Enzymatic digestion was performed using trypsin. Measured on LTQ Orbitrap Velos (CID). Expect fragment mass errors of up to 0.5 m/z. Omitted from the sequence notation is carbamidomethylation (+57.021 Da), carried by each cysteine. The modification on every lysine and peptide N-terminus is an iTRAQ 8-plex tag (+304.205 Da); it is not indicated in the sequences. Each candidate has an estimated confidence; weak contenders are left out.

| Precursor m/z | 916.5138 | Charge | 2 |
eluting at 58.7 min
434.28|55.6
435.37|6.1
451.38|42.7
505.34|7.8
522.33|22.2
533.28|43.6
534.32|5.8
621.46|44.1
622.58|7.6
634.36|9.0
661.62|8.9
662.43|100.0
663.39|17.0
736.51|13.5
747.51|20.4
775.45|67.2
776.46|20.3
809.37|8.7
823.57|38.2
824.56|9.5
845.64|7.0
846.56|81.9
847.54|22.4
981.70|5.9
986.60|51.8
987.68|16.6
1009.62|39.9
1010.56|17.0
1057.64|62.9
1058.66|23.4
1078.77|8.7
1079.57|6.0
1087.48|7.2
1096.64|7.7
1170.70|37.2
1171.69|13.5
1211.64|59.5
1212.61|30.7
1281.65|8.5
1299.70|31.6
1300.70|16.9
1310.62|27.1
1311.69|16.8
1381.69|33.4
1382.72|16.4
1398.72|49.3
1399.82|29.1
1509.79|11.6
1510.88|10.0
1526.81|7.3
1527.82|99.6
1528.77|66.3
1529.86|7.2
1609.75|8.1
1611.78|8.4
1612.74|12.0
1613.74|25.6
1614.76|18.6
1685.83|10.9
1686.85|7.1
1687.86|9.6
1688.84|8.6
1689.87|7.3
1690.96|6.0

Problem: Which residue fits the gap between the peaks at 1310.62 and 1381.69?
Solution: The peaks are 71.07 apart, matching alanine (A) with residue mass 71.04.

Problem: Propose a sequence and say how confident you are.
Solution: EVEIAYSDVAK
Assignment confidence: confident, 99%
Also possible: none

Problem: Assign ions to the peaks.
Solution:
434.28	b1
435.37	b1 iso1
451.38	y1
522.33	y2
533.28	b2
534.32	b2 iso1
621.46	y3
622.58	y3 iso1
634.36	a3
662.43	b3
663.39	b3 iso1
736.51	y4
747.51	a4
775.45	b4
776.46	b4 iso1
823.57	y5
824.56	y5 iso1
846.56	b5
847.54	b5 iso1
981.70	a6
986.60	y6
987.68	y6 iso1
1009.62	b6
1010.56	b6 iso1
1057.64	y7
1058.66	y7 iso1
1096.64	b7
1170.70	y8
1171.69	y8 iso1
1211.64	b8
1212.61	b8 iso1
1281.65	y9-H2O
1299.70	y9
1300.70	y9 iso1
1310.62	b9
1311.69	b9 iso1
1381.69	b10
1382.72	b10 iso1
1398.72	y10
1399.82	y10 iso1

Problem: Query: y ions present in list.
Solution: y1, y2, y3, y4, y5, y6, y7, y8, y9 and y10.

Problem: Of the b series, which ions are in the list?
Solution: b1, b2, b3, b4, b5, b6, b7, b8, b9 and b10.

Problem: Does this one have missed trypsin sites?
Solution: It has none.

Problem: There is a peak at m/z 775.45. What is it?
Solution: m/z 775.45, ion b4, the first 4 residues (EVEI), charge 1+.